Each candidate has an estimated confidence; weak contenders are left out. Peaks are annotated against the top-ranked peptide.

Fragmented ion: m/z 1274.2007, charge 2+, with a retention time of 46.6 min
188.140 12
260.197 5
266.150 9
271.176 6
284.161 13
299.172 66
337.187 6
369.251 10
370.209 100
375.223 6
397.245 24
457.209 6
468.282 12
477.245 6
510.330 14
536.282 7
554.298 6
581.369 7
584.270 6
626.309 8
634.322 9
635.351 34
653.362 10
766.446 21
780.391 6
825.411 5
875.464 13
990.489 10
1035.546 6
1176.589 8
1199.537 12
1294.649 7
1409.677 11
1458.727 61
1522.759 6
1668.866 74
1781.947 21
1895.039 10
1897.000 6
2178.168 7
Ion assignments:
260.197  y2 +LK
375.223  y3 +D
634.322  y5 +C[Carbamidomethyl]V
875.464  y7 +QL
990.489  y8 +D
1176.589  y10 +SV
1458.727  y13 +PGQ
1668.866  y15 +PL
1781.947  y16 +L
1895.039  y17 +I
2178.168  y20 +PSV
299.172  b2 +[Carbamidomethyl]-IQ
370.209  b3 +A
554.298  b5 +PS
653.362  b6 +V
766.446  b7 +I
536.282  b5-H2O
635.351  b6-H2O
271.176  a2
266.150  internal PSV-H2O
284.161  internal PSV
397.245  internal PSVI
510.330  internal PSVIL
584.270  internal PGQSVD
Proposed peptide: [Carbamidomethyl]-IQAPSVILPLPGQSVDQLC[Carbamidomethyl]VDLK
Confidence: 75%
Next best: other - 25%
Precursor neutral mass: 2546.387 Da

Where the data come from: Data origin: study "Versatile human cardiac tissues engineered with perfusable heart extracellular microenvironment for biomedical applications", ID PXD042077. Sample source (organism): Sus scrofa domesticus. Sample details: material: decellularized heart extracellular matrix hydrogel. The protein sample was treated with trypsin for digestion. The mass spectrometer used was Q Exactive HF, with HCD as the fragmentation method.